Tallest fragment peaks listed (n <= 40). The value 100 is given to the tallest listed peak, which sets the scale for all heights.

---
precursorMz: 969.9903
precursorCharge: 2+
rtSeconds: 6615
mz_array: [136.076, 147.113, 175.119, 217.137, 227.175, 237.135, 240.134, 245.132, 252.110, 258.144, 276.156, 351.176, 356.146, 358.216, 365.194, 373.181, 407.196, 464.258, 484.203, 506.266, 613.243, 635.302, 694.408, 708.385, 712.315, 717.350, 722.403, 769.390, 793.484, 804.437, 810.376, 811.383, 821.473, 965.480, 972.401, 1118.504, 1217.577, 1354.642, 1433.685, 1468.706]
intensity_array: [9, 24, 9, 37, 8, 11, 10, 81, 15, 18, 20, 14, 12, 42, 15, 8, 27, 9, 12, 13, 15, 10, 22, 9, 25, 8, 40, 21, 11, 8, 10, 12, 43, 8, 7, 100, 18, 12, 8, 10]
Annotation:
147.113  y1
276.156  y2
407.196  y3
506.266  y4
635.302  y5
1118.504  y9
1217.577  y10
1354.642  y11
245.132  b2
358.216  b3
722.403  b6
821.473  b7
717.350  b12²⁺
258.144  y2-H2O
804.437  b7-NH3
217.137  a2
694.408  a6
227.175  internal LI
237.135  internal HV
252.110  internal NH
351.176  internal NHV
356.146  internal PEE
365.194  internal LNH
464.258  internal LNHV
484.203  internal PEEQ
613.243  internal PEEQE
712.315  internal PEEQEV
Best hit: MLILNHVPEEQEVMEK 99%
Formula: C84H139N21O27S2 | Calculated mass: 1937.9591 Da | Mass error: +3.6 ppm | Matched intensity: 83% | Backbone bonds with an ion: 10 of 15 | Source protein: Saposin B-type domain-containing protein (spp-13, O17387) | Taxon: Caenorhabditis elegans

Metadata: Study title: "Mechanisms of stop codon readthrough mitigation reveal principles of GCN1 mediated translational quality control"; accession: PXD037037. Species in the dataset: Caenorhabditis elegans and Homo sapiens. Enzyme used for proteolysis: trypsin. The peptide ions were fragmented by HCD; the mass spectrometer was Q Exactive HF.